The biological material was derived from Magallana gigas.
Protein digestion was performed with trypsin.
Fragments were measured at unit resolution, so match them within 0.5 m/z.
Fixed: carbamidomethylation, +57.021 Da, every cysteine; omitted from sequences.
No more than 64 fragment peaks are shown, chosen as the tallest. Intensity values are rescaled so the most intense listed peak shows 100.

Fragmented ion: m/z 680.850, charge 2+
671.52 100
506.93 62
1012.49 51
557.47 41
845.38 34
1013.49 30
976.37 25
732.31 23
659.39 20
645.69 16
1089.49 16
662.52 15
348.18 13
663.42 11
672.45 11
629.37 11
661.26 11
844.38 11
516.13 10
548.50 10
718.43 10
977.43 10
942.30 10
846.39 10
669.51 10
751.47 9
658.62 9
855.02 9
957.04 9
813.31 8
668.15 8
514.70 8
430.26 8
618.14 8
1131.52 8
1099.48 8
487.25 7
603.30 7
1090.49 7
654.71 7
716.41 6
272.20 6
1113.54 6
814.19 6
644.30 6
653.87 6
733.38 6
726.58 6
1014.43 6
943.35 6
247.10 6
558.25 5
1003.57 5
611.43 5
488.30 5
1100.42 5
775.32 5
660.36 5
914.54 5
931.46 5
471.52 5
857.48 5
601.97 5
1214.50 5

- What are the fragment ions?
  y4 (430.26) | y5 (487.25) | y7 (732.31) | y8 (845.38) | y9 (976.37) | y10 (1089.49) | y11^2+ (601.97) | b3 (272.20) | b5 (516.13) | b6 (629.37) | b9 (931.46) | b12 (1214.50) | b6-18 (611.43) | b8-17 (857.48) | b9-17 (914.54) | prec-18^2+ (671.52) | y7 isotope (733.38) | y8 isotope (846.39) | y9 isotope (977.43) | y10 isotope (1090.49)

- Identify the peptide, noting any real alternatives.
  TGILMLNMGGPEK
Reliability: 99%
Runners-up: n/a

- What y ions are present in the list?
  y4, y5, y7, y8, y9, y10 and y11.